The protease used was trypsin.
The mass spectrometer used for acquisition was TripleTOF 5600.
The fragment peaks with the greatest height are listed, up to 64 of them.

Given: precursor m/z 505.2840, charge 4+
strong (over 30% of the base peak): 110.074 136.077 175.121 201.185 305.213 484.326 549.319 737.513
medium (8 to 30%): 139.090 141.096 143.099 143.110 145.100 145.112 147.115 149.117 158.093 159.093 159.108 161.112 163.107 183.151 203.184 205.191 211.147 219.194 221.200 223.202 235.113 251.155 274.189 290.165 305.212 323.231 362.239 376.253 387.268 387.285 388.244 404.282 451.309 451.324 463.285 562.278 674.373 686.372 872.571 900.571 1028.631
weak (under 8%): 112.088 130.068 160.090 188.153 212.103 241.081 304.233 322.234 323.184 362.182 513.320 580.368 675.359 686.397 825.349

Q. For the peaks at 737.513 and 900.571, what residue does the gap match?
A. The separation is 163.058, consistent with tyrosine (Y) at residue mass 163.063.

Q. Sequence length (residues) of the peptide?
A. A total of 11 residues.

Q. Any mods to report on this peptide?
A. Yes: an iTRAQ 8-plex tag on the N-terminus and an iTRAQ 8-plex tag on K1.

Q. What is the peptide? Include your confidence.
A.
  (itraq8)-K(itraq8)YQEDFDPLVR - 0.99

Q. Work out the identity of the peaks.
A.
- 175.121: y1
- 274.189: y2
- 387.268: y3
- 484.326: y4
- 737.513: b1
- 900.571: b2
- 1028.631: b3
- 158.093: y1-NH3
- 872.571: a2
- 112.088: imm. R-NH3
- 136.077: imm. Y
- 305.213: intact tag

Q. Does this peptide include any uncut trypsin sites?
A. Missed after K1; count 1.

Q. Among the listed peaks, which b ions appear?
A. b1, b2 and b3.

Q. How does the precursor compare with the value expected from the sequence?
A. Theoretical m/z 505.2846; mass error -1.2 ppm.